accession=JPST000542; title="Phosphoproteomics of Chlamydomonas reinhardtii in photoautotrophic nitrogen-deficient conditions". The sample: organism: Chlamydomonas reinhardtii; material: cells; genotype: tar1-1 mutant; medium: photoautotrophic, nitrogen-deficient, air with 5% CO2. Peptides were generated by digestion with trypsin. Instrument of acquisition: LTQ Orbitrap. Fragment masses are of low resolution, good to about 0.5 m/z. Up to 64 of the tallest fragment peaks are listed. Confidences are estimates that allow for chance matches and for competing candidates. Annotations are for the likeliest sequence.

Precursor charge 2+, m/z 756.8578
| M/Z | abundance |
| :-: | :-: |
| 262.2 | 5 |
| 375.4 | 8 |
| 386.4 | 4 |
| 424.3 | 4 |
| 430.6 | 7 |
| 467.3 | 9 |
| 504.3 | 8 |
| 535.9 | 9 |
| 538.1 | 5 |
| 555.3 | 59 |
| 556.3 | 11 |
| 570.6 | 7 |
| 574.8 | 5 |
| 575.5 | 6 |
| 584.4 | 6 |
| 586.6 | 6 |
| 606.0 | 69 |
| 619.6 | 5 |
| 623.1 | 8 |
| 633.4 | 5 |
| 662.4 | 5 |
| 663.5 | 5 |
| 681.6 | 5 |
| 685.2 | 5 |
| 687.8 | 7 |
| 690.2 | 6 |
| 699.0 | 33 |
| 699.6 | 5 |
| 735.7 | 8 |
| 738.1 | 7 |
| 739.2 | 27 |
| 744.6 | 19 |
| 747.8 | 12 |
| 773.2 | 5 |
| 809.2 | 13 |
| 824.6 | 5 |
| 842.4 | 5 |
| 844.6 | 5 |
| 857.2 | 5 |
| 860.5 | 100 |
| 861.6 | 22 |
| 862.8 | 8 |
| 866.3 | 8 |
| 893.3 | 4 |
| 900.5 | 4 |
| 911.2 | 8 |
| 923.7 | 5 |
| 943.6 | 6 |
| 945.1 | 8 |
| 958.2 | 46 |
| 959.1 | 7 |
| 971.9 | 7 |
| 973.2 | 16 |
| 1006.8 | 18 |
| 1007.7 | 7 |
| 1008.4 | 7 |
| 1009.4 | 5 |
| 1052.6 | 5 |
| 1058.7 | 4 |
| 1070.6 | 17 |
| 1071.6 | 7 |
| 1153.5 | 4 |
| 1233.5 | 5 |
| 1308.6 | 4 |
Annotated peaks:
y2 +SR 262.2
y3 +L 375.4
y4 +E 504.3
y6 +SA 662.4
y8 +PT 860.5
y10 +PL 1070.6
y10²⁺ 535.9
y12 +AS[+79.9663] 1308.6
y8-H2O 842.4
y10-H2O 1052.6
y12-H3PO4²⁺ 606.0
b6-H3PO4 555.3
b12-H3PO4 1153.5
b12-H2O 1233.5
p-H2O²⁺ 747.8
b6-H3PO4 13C 556.3
y8 13C 861.6
y10 13C 1071.6
Proposed sequence: GFAS[+79.9663]PLPTSAELSR (99%)
Formula: C63H102N17O24P
Theoretical neutral mass: 1511.7021 Da
Precursor error: -0.7 ppm
Explained intensity: 47%
Bond coverage: 7 of 13
Precursor neutral mass: 1511.701 Da
Residues the ladder does not order: G1-F2, A3-S4, P5-L6, P7-T8, S9-A10, S13-R14